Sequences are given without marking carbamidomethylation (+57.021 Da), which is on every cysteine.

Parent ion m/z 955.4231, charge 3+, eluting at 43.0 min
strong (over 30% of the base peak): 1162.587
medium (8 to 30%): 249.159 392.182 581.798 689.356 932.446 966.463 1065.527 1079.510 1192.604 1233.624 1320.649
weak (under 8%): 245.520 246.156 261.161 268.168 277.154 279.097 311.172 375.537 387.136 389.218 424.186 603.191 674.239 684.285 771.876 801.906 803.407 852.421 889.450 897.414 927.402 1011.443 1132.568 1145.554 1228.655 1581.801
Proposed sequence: LYDYLNDNPECM[+15.9949]SAPVNYTNDIAR - 99%
Modified residues: oxidation on M12; Precursor error: +1.6 ppm; Explained intensity: 71%; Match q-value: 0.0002; Taxon: Anaerostipes caccae; Residues whose order the peaks leave open: L1-Y2, Y4-N8, P9-M12, T19-I22, A23-R24
Ion assignments: 246.156 y2; 689.356 y6; 852.421 y7; 966.463 y8; 1065.527 y9; 1162.587 y10; 581.798 y10++; 1233.624 y11; 1320.649 y12; 927.402 y16++; 277.154 b2; 392.182 b3; 1011.443 b8; 1145.554 y10-NH3; 249.159 a2; 268.168 internal APV; 279.097 internal YD; 311.172 internal PVN; 387.136 internal PEC

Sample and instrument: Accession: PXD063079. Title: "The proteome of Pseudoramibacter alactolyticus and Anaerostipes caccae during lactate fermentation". Organisms in this study: Anaerostipes caccae and Pseudoramibacter alactolyticus. Experimental condition: material: cells; time: mid-exponential phase. Cleavage enzyme: trypsin. These are HCD spectra acquired on Q Exactive.